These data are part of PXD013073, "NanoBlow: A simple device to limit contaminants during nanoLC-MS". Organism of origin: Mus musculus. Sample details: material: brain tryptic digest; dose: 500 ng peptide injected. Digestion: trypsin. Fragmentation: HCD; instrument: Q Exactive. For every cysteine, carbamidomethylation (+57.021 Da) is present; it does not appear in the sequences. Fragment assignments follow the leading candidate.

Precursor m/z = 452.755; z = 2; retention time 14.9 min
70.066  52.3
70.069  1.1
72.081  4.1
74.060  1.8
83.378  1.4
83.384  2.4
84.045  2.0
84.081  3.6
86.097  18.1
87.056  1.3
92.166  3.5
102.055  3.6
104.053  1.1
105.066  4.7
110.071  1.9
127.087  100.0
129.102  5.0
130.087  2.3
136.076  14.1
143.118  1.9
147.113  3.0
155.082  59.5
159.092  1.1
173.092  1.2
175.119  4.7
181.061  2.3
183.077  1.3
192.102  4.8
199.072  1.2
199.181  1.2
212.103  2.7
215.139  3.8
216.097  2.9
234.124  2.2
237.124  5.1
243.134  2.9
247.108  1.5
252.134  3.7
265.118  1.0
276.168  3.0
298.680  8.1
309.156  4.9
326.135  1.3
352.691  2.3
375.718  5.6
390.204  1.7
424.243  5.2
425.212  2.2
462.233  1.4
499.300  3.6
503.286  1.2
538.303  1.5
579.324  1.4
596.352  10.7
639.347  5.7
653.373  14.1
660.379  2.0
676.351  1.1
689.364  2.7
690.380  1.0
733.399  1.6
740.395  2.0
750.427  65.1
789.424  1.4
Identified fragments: y1 175.119, y5 499.300, y6 596.352, y6^2+ 298.680, y7 653.373, y8 750.427, y8^2+ 375.718, y9^2+ 424.243, b2 155.082, b3 252.134, b4 309.156, y6-17 579.324, y8-17 733.399, b3-18 234.124, a2 127.087, int. PGG 212.103, imm P 70.066, imm L/I 86.097
Call: GPPGPPGGLR 0.99
Modified residues: none
Calculated monoisotopic mass: 903.4926 Da
Matched intensity: 75%
Cleavages seen: 6 of 9
Species: Mus musculus
Neutral mass: 903.495 Da
Order taken from the database: P6-L9